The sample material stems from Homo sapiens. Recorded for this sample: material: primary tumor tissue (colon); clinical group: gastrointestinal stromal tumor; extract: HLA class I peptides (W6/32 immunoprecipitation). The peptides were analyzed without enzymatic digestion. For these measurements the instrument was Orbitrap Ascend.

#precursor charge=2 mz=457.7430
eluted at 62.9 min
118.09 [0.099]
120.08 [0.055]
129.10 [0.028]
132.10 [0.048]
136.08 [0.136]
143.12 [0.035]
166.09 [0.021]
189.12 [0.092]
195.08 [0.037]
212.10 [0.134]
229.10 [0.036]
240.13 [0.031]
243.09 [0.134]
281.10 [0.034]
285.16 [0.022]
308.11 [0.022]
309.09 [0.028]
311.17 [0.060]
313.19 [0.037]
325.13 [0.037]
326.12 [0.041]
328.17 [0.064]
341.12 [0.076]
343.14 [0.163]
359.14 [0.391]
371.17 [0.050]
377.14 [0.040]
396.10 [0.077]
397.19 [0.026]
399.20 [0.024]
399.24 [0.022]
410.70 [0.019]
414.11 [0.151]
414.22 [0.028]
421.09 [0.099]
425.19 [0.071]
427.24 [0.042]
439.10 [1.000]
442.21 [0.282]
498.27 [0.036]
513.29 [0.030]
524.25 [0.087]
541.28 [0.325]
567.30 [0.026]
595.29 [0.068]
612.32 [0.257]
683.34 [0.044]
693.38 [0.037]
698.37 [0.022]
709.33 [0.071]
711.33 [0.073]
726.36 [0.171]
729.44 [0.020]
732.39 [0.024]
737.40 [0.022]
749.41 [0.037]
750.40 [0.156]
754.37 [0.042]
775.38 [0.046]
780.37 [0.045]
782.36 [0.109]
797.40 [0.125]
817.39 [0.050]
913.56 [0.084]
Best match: NPMVVANAV
Probability: 99%
Elemental formula: C39H67N11O12S
Calculated monoisotopic mass: 913.4691 Da
Explained intensity: 41%
Bonds covered: 7 of 8
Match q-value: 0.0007
Order not fixed by the main ion series: N1-P2
Ion assignments:
* 541.28 = b5
* 442.21 = b4
* 612.32 = b6
* 726.36 = b7
* 343.14 = b3
* 212.10 = b2
* 797.40 = b8
* 118.09 = y1
* 189.12 = y2
* 524.25 = b5-NH3
* 709.33 = b7-NH3
* 425.19 = b4-NH3
* 595.29 = b6-NH3
* 328.17 = int. PMV
* 780.37 = b8-NH3
* 427.24 = int. PMVV
* 326.12 = b3-NH3
* 195.08 = b2-NH3
* 325.13 = b3-H2O
* 498.27 = int. PMVVA
* 513.29 = a5
* 414.22 = a4
* 285.16 = y3-H2O
* 698.37 = a7